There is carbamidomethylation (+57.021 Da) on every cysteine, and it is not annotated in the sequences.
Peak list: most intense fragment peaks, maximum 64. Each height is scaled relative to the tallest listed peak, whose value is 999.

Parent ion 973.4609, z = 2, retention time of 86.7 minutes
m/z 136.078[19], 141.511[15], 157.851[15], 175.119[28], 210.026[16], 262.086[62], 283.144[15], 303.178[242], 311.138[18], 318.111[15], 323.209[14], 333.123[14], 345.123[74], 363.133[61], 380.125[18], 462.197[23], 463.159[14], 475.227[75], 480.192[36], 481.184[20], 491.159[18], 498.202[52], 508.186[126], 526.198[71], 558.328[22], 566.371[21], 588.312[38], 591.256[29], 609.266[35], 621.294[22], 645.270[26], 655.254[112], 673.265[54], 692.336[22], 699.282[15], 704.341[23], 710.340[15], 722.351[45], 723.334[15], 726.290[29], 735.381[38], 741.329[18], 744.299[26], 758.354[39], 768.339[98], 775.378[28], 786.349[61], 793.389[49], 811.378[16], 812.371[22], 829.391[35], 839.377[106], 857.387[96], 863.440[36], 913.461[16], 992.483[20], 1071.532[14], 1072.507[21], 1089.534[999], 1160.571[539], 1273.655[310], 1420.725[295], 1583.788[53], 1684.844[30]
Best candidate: GGM[Oxidation]TYFLAPEQFLGDQR
Probability correct: 0.99
Elemental formula: C87H128N22O27S
Matched intensity: 88%
Bonds covered: 13 of 16
Species: Pristionchus pacificus
Order not shown by the fragments: G1-M3, G14-D15
Explained peaks: 175.119 [y1] | 303.178 [y2] | 475.227 [y4] | 588.312 [y5] | 735.381 [y6] | 863.440 [y7] | 992.483 [y8] | 1089.534 [y9] | 1160.571 [y10] | 1273.655 [y11] | 1420.725 [y12] | 1583.788 [y13] | 1684.844 [y14] | 262.086 [b3] | 363.133 [b4] | 526.198 [b5] | 673.265 [b6] | 786.349 [b7] | 857.387 [b8] | 1071.532 [y9-H2O] | 1072.507 [y9-NH3] | 345.123 [b4-H2O] | 462.197 [b5-CH4SO] | 508.186 [b5-H2O] | 609.266 [b6-CH4SO] | 655.254 [b6-H2O] | 722.351 [b7-CH4SO] | 768.339 [b7-H2O] | 793.389 [b8-CH4SO] | 839.377 [b8-H2O] | 498.202 [a5] | 645.270 [a6] | 758.354 [a7] | 829.391 [a8] | 283.144 [int YF-CO] | 311.138 [int YF] | 136.078 [immonium Y]

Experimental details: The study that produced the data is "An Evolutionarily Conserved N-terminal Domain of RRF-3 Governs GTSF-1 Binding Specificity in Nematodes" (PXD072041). The study's record names Caenorhabditis briggsae and Pristionchus pacificus. Recorded for this sample: material: whole animals (gravid adults); genotype: wild type; treatment: IgG control (rabbit IgG); time: adult; extract: immunoprecipitation. The protease used was trypsin. The peptide ions were fragmented by HCD; the mass spectrometer was Q Exactive Plus.